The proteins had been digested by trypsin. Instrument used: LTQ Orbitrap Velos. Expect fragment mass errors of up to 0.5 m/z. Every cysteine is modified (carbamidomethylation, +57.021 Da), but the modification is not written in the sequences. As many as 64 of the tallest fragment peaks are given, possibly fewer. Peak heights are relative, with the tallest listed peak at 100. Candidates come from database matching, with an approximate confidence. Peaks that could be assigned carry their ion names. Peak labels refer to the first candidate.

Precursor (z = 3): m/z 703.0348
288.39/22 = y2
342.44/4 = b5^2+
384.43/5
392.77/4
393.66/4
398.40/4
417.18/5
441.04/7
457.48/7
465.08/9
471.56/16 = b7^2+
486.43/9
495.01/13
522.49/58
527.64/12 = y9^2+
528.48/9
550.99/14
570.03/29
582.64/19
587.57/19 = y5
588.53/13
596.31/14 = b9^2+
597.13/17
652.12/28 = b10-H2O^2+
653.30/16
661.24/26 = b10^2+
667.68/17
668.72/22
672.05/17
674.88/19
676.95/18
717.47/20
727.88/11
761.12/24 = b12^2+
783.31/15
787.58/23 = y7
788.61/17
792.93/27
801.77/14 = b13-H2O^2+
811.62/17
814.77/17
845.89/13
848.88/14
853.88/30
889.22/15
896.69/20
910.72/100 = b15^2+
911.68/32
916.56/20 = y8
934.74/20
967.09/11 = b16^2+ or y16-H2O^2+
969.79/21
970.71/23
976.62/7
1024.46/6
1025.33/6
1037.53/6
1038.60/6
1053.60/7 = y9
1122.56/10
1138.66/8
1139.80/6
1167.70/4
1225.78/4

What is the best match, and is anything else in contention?
RLREQEELHEAEVAELR
How sure: firm

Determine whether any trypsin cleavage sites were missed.
Uncut after R1 and R3; total 2.